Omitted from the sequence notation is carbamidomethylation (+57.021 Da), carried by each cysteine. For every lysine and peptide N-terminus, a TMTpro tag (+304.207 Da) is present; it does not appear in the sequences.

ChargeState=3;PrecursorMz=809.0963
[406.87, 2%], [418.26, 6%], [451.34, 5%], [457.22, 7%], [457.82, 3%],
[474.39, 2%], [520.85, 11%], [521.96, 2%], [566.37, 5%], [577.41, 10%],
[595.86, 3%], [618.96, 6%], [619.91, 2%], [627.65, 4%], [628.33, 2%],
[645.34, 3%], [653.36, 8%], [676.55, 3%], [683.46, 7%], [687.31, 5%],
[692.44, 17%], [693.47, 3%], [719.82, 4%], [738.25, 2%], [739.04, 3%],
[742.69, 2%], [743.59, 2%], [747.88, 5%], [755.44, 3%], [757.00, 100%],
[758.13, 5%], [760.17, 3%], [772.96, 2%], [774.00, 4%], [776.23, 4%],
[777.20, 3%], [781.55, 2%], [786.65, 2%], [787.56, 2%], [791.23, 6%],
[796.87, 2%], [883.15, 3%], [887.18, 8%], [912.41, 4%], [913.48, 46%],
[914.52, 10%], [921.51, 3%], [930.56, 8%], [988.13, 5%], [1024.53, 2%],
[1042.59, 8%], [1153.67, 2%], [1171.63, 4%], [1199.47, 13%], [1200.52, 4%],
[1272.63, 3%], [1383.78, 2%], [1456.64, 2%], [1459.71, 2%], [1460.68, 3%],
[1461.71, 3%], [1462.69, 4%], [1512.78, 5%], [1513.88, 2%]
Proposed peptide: LHAEGIDLTEEPYSDK, probability 99%
Modifications: only the fixed ones | Calculated mass: 2424.2670 Da | Precursor error: +0.0 ppm | Bond coverage: 11 of 15 | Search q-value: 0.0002 | Order not fixed by the main ion series: H2-E4, I6-D7, P12-Y13
Peaks accounted for:
* 757.00 = b11++
* 913.48 = y5
* 692.44 = b10++
* 520.85 = b7++
* 577.41 = b8++
* 914.52 = y5 isotope
* 1042.59 = y6
* 930.56 = b14++
* 653.36 = y3
* 887.18 = b13++
* 457.22 = y5++
* 418.26 = b1
* 451.34 = y1
* 988.13 = b15++
* 1512.78 = b11
* 566.37 = y2
* 1171.63 = y7
* 921.51 = b14-H2O++
* 1272.63 = y8
* 755.44 = b4
* 406.87 = b5++
* 1383.78 = b10
* 1153.67 = b8
* 1513.88 = b11 isotope

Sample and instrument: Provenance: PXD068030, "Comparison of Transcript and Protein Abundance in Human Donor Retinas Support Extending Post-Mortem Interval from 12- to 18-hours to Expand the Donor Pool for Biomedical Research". The origin of the sample is Homo sapiens. The sample: material: retina (macular punch inferior to fovea); mixed in multiplex: post-mortem interval 12 h and 18 h, 7 donors; fraction: high pH fraction 21% acetonitrile. Digestion was done with trypsin. Tandem mass spectra were obtained on Orbitrap Eclipse by means of CID fragmentation. Fragment m/z values are accurate only to about 0.5.